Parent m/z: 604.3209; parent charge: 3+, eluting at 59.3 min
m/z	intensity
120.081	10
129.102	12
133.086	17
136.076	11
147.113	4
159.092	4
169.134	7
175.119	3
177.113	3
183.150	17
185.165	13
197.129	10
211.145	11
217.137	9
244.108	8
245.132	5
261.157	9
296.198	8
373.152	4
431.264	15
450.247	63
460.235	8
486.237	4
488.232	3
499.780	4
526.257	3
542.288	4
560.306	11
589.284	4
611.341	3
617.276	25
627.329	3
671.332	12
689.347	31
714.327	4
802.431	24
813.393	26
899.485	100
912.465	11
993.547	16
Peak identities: 147.113 [y1 +K], 261.157 [y2 +N], 431.264 [y4 +GL], 560.306 [y5 +E], 689.347 [y6 +E], 802.431 [y7 +L], 899.485 [y8 +P], 450.247 [y8++], 499.780 [y9++ +V], 245.132 [b2 +ML], 488.232 [b4 +GW], 617.276 [b5 +E], 714.327 [b6 +P], 813.393 [b7 +V], 912.465 [b8 +V], 129.102 [y1-H2O], 671.332 [y6-H2O], 217.137 [a2], 460.235 [a4], 589.284 [a5], 169.134 [internal PV-CO], 183.150 [internal PL-CO], 197.129 [internal PV], 211.145 [internal PL], 244.108 [internal GW], 296.198 [internal PVV], 373.152 [internal GWE], 486.237 [internal LGWE], 159.092 [immonium W]
Proposed peptide: MLGWEPVVPLEEGLNK
Confidence: 0.99
Runners-up: none found
Calculated monoisotopic mass: 1809.9335 Da; Precursor error: +4.1 ppm; Matched intensity: 84%; Observed mass: 1809.941 Da

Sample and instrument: Biological source: Homo sapiens. Which fragmentation method? HCD.